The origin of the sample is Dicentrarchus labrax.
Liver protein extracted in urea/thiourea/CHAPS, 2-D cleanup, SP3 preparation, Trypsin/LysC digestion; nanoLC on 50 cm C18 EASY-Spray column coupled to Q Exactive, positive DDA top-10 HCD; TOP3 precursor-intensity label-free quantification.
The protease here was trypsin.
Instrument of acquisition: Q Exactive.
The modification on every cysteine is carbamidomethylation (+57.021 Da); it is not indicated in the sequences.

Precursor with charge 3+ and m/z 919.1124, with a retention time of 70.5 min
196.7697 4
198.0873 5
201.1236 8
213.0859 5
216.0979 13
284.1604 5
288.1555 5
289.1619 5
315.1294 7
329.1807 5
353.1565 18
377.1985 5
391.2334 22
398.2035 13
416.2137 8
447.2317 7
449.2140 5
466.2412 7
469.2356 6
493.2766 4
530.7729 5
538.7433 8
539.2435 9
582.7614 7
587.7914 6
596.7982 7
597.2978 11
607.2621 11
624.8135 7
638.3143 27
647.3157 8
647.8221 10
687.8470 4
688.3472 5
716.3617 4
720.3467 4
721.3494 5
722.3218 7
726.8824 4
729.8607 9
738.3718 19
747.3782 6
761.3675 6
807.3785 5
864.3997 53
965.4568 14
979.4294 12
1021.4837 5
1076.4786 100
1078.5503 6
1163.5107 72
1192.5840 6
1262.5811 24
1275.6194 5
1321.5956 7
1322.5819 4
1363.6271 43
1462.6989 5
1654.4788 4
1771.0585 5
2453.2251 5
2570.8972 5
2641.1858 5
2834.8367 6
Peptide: TNHIGHTGFLNTVTVSPDGSLCASGGR - 0.99
Formula: C115H183N37O40S | Theoretical neutral mass: 2754.3144 Da | Error: +0.4 ppm | Matched intensity: 78% | Measured neutral mass: 2754.315 Da
Identified fragments: 198.09: b2-H2O | 201.12: internal TV | 213.09: internal PD | 216.10: b2 | 284.16: internal VSP | 288.16: internal TVS | 289.16: y3 | 329.18: internal LNT | 353.16: b3 | 416.21: internal NTVT | 447.23: y5 | 449.21: b4-NH3 | 466.24: b4 | 530.77: b10-H2O(2+) | 538.74: y11(2+) | 539.24: y11(2+) iso1 | 587.79: b11-H2O(2+) | 596.80: b11(2+) | 607.26: y6 | 638.31: b12-H2O(2+) | 647.32: b12(2+) | 647.82: b12(2+) iso1 | 687.85: b13-H2O(2+) | 688.35: b13-NH3(2+) | 720.35: y7 | 738.37: b14-H2O(2+) | 747.38: b14(2+) | 761.37: b7 | 807.38: y8 | 864.40: y9 | 965.46: b9 | 979.43: y10 | 1076.48: y11 | 1078.55: b10 | 1163.51: y12 | 1192.58: b11 | 1262.58: y13 | 1275.62: b12-H2O | 1363.63: y14 | 1462.70: y15